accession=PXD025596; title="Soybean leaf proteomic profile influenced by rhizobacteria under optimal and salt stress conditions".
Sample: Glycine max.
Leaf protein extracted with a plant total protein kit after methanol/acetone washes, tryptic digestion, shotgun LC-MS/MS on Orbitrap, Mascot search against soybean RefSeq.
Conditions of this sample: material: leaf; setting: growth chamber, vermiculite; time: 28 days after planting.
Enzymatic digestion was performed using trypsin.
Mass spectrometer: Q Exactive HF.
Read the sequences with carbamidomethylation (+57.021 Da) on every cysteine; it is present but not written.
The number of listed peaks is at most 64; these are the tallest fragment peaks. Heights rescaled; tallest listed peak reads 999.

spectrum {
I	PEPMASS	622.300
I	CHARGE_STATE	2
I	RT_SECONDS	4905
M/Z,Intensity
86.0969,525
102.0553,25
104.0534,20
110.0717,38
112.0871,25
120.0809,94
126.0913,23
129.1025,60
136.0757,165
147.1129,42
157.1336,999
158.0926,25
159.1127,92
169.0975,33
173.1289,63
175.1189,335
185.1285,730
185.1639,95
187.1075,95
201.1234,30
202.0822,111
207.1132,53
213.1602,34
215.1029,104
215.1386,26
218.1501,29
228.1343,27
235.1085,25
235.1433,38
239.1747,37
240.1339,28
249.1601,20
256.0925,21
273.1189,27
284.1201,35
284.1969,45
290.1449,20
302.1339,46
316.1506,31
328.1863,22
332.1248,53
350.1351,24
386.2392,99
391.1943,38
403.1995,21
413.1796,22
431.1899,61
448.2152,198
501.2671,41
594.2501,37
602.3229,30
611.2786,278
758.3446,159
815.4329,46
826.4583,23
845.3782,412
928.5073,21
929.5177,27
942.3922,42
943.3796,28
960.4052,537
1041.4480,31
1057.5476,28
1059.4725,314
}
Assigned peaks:
* 175.12 = y1 +R
* 290.14 = y2 +D
* 391.19 = y3 +T
* 448.22 = y4 +G
* 611.28 = y5 +Y
* 758.34 = y6 +F
* 845.38 = y7 +S
* 960.41 = y8 +D
* 1059.47 = y9 +V
* 185.13 = b2 +AL
* 284.20 = b3 +V
* 158.09 = y1-NH3
* 273.12 = y2-NH3
* 431.19 = y4-NH3
* 594.25 = y5-NH3
* 942.39 = y8-H2O
* 943.38 = y8-NH3
* 157.13 = a2
* 185.16 = int. LV-CO
* 187.11 = int. VD-CO
* 207.11 = int. SF-CO
* 213.16 = int. LV
* 215.10 = int. VD
* 235.11 = int. SF
* 302.13 = int. VDS
* 328.19 = int. LVD
* 332.12 = int. DSF-H2O
* 350.14 = int. DSF
* 86.10 = immonium L/I
* 112.09 = immonium R-NH3
* 120.08 = immonium F
* 136.08 = immonium Y
ID: ALVDSFYGTDR
Est. probability: 99%
Modifications: none; Formula: C55H82N14O19; Theoretical neutral mass: 1242.5881 Da; Protein's organism: Glycine max; Observed mass: 1242.585 Da; Order not shown by the fragments: A1-L2